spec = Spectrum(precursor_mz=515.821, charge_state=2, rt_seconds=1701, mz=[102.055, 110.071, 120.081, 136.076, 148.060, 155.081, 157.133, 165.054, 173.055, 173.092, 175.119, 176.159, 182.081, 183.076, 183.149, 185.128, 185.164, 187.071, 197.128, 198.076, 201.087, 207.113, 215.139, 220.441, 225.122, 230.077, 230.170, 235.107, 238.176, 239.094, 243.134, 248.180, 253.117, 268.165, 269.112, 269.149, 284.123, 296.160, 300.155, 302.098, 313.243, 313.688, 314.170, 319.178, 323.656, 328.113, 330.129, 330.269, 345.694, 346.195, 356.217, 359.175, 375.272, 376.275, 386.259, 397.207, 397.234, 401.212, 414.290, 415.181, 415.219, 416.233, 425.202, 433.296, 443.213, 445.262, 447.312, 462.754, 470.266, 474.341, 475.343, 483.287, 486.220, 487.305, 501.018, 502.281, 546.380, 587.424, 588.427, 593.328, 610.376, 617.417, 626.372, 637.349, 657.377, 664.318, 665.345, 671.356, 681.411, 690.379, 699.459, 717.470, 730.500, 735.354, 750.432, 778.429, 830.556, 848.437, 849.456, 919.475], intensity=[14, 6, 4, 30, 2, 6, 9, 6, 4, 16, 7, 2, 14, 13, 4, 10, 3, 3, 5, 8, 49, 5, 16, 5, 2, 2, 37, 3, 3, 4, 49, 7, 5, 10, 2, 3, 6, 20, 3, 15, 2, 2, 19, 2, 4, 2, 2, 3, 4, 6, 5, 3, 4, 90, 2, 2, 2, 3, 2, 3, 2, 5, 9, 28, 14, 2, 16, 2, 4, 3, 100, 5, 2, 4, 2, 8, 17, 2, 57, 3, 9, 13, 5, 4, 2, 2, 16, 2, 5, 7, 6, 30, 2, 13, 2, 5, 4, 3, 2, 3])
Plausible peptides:
1. EALEIVK[TMT6plex] (very high, 98%)
Explained intensity: 58%
Cleavages seen: 5 of 6
Precursor neutral mass: 1029.627 Da
Stretches of unproven order: E1-A2
Interpreted peaks:
475.343: y2
376.275: y1
588.427: y3
201.087: b2
243.134: internal LE
230.170: cleaved tag
717.470: y4
296.160: b3-H2O
314.170: b3
173.092: a2
215.139: internal LE-CO
102.055: a1
443.213: b4
183.076: b2-H2O
185.128: internal AL
425.202: b4-H2O
157.133: internal AL-CO
699.459: y4-H2O
356.217: internal LEI
830.556: y5
637.349: b6-H2O
225.122: internal LE-H2O
415.219: a4

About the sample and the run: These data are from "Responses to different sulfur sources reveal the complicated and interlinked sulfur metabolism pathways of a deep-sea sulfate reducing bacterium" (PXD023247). The origin of the sample is Oceanidesulfovibrio marinus. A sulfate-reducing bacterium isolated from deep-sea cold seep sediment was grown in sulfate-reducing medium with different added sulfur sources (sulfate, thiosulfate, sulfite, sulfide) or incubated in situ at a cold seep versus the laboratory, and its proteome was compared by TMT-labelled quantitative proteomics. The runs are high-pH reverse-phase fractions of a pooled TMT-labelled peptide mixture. Conditions of this sample: run type: fraction series; strain: CS1; material: cells. Protein cleavage by trypsin. The mass spectrometer used was Q Exactive Plus, with HCD as the fragmentation method.